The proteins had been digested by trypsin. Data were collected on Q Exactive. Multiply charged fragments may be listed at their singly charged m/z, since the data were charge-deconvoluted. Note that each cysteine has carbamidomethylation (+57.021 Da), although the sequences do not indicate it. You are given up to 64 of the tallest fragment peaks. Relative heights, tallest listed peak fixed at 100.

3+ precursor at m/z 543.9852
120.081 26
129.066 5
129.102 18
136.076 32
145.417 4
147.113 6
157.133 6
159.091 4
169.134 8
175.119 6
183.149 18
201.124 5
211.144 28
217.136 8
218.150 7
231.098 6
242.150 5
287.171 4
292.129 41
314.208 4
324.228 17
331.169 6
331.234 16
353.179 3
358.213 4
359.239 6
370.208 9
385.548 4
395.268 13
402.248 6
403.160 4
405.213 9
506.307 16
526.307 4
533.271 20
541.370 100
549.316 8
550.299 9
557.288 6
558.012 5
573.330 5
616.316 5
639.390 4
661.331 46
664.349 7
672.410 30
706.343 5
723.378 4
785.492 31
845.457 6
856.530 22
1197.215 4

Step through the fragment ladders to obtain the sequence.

The precursor, m/z 543.9852 with charge state 3+, has neutral mass 1628.934 Da.

y series, reading in from the C-terminus, initial value water plus a proton (19.018):
y1 147.113: +128.095 = K
y2 218.150: +71.037 = A
y3 331.234: +113.084 = L/I
y5 541.370: +210.136 = a mass that would fit L/I + P
y6 672.410: +131.040 = M
y7 785.492: +113.082 = L/I
y8 856.530: +71.038 = A
The whole peptide (MH+) lies 773.41 above the last y ion, matching a gap, left open

The b series is read from the N-terminus and starts from a proton (1.007):
b2 292.129: +291.122 = a mass that would fit Q + Y
b3 405.213: +113.084 = L/I
b4 533.271: +128.058 = Q
b5 661.331: +128.060 = Q
b7 845.457: +184.126 = a mass that would fit A + L/I

Between the cleavages of b 661.331 and y 856.530, by the precursor mass: 113.09 = L/I

Partial sequence: <gap 291.122>LQQLALM<gap 210.136>LAK. Mass does not tell L from I, so L stands for either.

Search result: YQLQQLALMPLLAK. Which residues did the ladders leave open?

YQ weighs 291.122, for the gap of 291.122.
PL weighs 210.137, for the gap of 210.136.
The peptide's calculated mass is 1628.932 Da.

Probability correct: 0.99
What each peak is:
y1-H2O 129.10
immonium Y 136.08
y1 147.11
int PL-CO 183.15
y2-NH3 201.12
int PL 211.14
y2 218.15
int QL 242.15
b2 292.13
y3-NH3 314.21
int PLL 324.23
y3 331.23
int QLQ 370.21
int PLLA 395.27
b3 405.21
b4 533.27
y5 541.37
b5 661.33
y6 672.41
y7 785.49
b7 845.46
y8 856.53